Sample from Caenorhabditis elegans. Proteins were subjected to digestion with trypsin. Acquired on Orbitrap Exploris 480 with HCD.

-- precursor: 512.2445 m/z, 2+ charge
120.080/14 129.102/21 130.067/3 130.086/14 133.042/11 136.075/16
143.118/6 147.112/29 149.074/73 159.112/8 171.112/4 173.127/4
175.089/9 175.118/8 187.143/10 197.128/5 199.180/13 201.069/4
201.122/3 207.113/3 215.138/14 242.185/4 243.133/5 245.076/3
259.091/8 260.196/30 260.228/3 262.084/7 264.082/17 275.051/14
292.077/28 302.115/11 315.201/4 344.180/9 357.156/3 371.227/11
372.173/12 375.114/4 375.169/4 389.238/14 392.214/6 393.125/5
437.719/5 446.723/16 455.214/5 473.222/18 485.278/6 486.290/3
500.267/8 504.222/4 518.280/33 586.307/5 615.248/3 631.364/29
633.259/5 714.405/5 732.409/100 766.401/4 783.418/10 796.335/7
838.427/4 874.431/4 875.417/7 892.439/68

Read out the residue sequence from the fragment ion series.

The precursor ion at m/z 512.2445 carries charge 2+, so its neutral mass is 1022.474 Da.

y series, reading in from the C-terminus, initial value water plus a proton (19.018):
y1 147.112: +128.094 = K
y2 260.196: +113.084 = L/I
y3 389.238: +129.042 = E
y4 518.280: +129.042 = E
y5 631.364: +113.084 = L/I
y6 732.409: +101.045 = T
y7 892.439: +160.030 = C(+57.02)
Gap between the last y ion and the whole peptide (MH+): 131.04 = M

Take a proton (1.007) as the start and read the b series from the N-terminus:
b2 292.077: +291.070 = a gap, perhaps C(+57.02) + M
b3 393.125: +101.048 = T

The match is the peptide MC(cam)TIEELK. Its calculated mass is 1022.478 Da. The ladders do not distinguish L from I.

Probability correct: 0.99
Assigned peaks: 732.409 (y6) | 892.439 (y7) | 518.280 (y4) | 260.196 (y2) | 147.112 (y1) | 631.364 (y5) | 292.077 (b2) | 129.102 (y1-18) | 473.222 (TIEE internal) | 264.082 (a2) | 446.723 (y7^2+) | 389.238 (y3) | 130.086 (y1-17) | 215.138 (TI internal) | 372.173 (IEE internal) | 133.042 (immonium C(cam)) | 371.227 (y3-18) | 187.143 (TI-28 internal) | 344.180 (TIE internal) | 500.267 (y4-18) | 259.091 (EE internal) | 875.417 (y7-17) | 262.084 (C(cam)T internal) | 393.125 (b3) | 714.405 (y6-18) | 243.133 (IE internal) | 437.719 (y7-18^2+) | 197.128 (TI-18 internal) | 242.185 (y2-18) | 375.114 (b3-18) | 874.431 (y7-18) | 375.169 (C(cam)TI internal) | 357.156 (C(cam)TI-18 internal)